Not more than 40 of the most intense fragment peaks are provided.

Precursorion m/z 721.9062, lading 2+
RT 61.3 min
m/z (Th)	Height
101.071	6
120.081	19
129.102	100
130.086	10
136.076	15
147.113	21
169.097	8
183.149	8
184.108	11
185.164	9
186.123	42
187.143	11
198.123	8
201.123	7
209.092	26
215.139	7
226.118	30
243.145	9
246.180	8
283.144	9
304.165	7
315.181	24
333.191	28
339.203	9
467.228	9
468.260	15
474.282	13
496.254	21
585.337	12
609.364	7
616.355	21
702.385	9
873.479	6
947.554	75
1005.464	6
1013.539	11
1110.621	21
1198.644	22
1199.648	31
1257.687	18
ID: GKFYPQLSYLVK (almost certain, 99%)
Modified residues: none | Molecular formula: C71H107N15O17 | Error: +0.6 ppm | Explained intensity: 70% | Bonds covered: 6 of 11 | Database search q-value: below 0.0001 | Source protein: Uncharacterized protein (A0A7M7Q0J5) | Species: Nasonia vitripennis | Residues whose order the peaks leave open: G1-K2, P5-L7, S8-L10
What each peak is:
y1 +K	147.113
y2 +V	246.180
y5 +SYL	609.364
y8 +PQL	947.554
y8^2+	474.282
y9 +Y	1110.621
y10 +F	1257.687
b2 +GK	186.123
b3 +F	333.191
b4 +Y	496.254
y1-H2O	129.102
y1-NH3	130.086
b2-NH3	169.097
b3-H2O	315.181
a4	468.260
int PQ-CO	198.123
int LS	201.123
int PQ	226.118
int PQL	339.203
int PQLSYL	702.385
Q immonium	101.071
F immonium	120.081
Y immonium	136.076

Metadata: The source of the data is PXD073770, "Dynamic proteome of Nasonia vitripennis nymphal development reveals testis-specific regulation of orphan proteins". The sample comes from Nasonia vitripennis. enzyme=trypsin. Instrument used: Q Exactive HF.